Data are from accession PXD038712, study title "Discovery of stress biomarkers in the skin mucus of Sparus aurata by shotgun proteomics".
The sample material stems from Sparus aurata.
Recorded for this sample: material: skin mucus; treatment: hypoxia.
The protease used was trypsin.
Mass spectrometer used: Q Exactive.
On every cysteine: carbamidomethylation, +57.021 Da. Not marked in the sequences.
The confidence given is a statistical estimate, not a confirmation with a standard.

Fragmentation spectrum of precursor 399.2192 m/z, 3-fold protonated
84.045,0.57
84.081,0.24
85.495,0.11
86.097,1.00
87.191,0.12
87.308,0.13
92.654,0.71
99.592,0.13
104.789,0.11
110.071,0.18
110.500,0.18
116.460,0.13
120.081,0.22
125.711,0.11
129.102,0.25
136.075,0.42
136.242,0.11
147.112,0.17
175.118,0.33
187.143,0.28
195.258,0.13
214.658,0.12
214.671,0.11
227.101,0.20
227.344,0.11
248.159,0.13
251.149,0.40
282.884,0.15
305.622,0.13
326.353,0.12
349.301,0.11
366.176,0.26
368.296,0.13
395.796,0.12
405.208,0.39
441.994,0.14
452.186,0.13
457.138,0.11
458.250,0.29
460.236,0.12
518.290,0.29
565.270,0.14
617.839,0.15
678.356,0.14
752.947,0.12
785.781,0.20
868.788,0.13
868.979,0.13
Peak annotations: y1 175.118, y3 405.208, y4 518.290, b2 251.149, b3 366.176, b5 565.270, b6 678.356, internal HDAQ 452.186, immonium E-H2O 84.045, immonium L/I 86.097, immonium H 110.071
Best match: IHDAQLLTER
Conf.: 0.99
PTMs: none
Chemical formula: C51H86N16O17
Theoretical neutral mass: 1194.6357 Da
Error: +0.1 ppm
Matched intensity: 38%
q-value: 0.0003
Measured neutral mass: 1194.636 Da